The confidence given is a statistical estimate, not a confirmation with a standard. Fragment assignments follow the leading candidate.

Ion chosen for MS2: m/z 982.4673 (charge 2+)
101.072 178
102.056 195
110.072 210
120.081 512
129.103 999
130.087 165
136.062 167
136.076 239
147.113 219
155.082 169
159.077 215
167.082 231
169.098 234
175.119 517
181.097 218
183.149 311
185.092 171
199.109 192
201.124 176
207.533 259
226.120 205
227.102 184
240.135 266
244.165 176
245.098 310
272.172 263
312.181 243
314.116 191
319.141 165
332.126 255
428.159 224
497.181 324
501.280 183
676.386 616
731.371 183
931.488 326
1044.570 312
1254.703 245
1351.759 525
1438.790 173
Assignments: y1 (175.119), y2 (272.172), y5 (501.280), y7 (731.371), y9 (931.488), y10 (1044.570), y12 (1254.703), y13 (1351.759), y13^2 (676.386), y14 (1438.790), b5-H3PO4 (428.159), internal-PM[Oxidation]S-H2O (314.116), internal-PM[Oxidation]S (332.126), imm E (102.056)
Leading candidate: S[Phospho]GGPM[Oxidation]SPPILSLTEASAPR 95%
Modifications: phosphorylation on S1 and oxidation on M5 | Formula: C80H135N22O31PS | Calculated monoisotopic mass: 1962.9122 Da | Error: +4.0 ppm | Matched intensity: 38% | Protein's organism: Neurospora crassa | Measured neutral mass: 1962.920 Da

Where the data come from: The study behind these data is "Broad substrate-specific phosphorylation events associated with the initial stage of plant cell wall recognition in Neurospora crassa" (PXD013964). Species sampled: Neurospora crassa. Conditions of this sample: strain: FGSC 2489; genotype: wild type; medium: Vogel's salts, pre-grown on 2% sucrose; treatment: D-galacturonic acid + L-rhamnose; dose: 1 mM each; time: 2 minute; extract: IMAC phosphopeptide enrichment. Digestion: trypsin. Acquired on Q Exactive.